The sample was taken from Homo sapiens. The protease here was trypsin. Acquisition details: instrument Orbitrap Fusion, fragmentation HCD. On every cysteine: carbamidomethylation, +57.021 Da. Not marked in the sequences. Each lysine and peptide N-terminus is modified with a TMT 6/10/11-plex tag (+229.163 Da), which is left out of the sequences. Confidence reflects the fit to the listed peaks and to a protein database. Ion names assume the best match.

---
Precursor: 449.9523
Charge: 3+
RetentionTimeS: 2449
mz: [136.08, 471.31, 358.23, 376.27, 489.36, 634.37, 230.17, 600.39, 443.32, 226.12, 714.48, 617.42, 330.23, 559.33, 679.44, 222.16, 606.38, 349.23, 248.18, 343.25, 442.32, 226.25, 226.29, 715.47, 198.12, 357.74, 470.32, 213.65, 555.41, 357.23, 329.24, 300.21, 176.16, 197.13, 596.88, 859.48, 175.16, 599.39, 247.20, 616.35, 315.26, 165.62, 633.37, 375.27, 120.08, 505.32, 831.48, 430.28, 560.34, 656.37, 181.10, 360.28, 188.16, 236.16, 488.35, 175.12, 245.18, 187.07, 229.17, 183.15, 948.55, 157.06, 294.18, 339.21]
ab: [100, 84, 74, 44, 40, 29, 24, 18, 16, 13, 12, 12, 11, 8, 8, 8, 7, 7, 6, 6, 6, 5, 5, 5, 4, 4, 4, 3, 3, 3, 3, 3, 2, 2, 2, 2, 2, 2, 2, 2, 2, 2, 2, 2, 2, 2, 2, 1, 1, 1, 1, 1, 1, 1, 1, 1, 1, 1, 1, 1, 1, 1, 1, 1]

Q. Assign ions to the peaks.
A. 376.27 -> y1+ +K, 489.36 -> y2+ +L, 245.18 -> y2++, 617.42 -> y3+ +Q, 357.74 -> y4++ +P, 358.23 -> b1+ +Q, 471.31 -> b2+ +I, 634.37 -> b3+ +Y, 859.48 -> b5+ +PQ, 600.39 -> y3-NH3+, 349.23 -> y4-NH3++, 330.23 -> a1+, 443.32 -> a2+, 606.38 -> a3+, 198.12 -> internal-PQ-CO, 226.12 -> internal-PQ, 136.08 -> immonium Y, 230.17 -> intact tag

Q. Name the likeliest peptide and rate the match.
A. QIYPQLK 99%

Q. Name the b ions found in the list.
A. b1, b2, b3 and b5.